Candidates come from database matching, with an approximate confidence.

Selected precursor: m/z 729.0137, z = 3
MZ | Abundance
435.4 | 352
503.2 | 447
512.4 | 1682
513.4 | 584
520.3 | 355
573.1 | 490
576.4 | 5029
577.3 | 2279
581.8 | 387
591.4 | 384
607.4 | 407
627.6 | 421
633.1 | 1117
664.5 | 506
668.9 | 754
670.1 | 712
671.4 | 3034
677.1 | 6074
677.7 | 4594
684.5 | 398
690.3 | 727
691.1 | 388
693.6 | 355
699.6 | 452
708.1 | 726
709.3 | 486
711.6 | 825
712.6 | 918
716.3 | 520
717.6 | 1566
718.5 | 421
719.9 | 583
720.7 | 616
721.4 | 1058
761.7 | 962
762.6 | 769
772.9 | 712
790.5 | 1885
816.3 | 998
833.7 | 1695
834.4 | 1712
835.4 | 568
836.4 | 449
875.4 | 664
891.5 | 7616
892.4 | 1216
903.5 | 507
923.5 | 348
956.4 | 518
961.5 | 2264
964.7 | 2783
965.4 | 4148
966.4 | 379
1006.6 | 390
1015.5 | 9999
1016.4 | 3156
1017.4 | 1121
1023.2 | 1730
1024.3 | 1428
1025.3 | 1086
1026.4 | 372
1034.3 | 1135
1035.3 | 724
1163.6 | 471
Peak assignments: y9 (1023.2), y9^2 (512.4), y10^2 (576.4), y11^2 (633.1), y14^2 (761.7), y16^2 (833.7), y18^2 (964.7), y19^3 (677.1), b5 (520.3), b6 (607.4), b8 (721.4), b9 (834.4), b11 (1034.3), b12^2 (581.8), b9-18 (816.3), b9 13C (835.4), y9 13C (1024.3), b11 13C (1035.3)
Match: GVTFDSGGISIKPSASMDEMR (confidence 99%)
Calculated mass: 2184.0191 Da | Explained intensity: 33% | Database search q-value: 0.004 | Protein match: Cytosol aminopeptidase (BEMITA_LOCUS13471, A0A9P0AMW6) | Protein positions: 280-300 | Organism: Bemisia tabaci | Precursor neutral mass: 2184.019 Da | Residues whose order the peaks leave open: G1-V2, F4-D5, P13-R21

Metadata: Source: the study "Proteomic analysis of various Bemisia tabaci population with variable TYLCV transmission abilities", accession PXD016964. The sample was prepared from Bemisia tabaci. Sample conditions: material: whole adult insects; medium: cotton seedlings. enzyme=trypsin. Measurements were performed with LTQ Orbitrap Velos as the instrument. Low-resolution MS/MS; allow 0.5 m/z on fragment masses.